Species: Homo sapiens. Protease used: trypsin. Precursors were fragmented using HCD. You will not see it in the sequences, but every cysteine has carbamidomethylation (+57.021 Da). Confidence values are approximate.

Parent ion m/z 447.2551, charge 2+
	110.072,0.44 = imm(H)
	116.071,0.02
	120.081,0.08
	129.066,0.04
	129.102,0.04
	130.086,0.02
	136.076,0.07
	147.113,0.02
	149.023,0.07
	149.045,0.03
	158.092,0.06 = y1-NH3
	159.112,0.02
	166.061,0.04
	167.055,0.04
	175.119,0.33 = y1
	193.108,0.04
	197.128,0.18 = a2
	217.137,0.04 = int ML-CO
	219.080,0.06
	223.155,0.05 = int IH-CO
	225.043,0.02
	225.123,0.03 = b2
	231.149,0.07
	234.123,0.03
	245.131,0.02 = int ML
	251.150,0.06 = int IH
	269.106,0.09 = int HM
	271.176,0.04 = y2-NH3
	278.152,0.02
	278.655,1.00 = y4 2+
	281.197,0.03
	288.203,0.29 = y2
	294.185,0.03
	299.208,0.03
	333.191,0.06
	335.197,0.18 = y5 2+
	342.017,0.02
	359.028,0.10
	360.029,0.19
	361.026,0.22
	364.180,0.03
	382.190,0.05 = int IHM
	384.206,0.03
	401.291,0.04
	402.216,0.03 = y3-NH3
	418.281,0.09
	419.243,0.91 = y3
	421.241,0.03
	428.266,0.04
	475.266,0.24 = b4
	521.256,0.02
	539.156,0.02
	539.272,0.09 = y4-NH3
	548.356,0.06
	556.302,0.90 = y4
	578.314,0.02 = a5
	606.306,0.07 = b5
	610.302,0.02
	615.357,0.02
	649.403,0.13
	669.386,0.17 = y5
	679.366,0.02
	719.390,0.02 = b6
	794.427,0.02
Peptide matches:
1. [Gln->pyro-Glu]-QIIHMLR: 0.99
PTMs: cyclisation to pyroglutamate on the N-terminus; Calculated mass: 892.4953 Da; Precursor mass error: +0.4 ppm; Intensity explained: 73%; From protein: Ankyrin repeat domain-containing protein 54 (ANKRD54, Q6NXT1); Protein positions: 240-246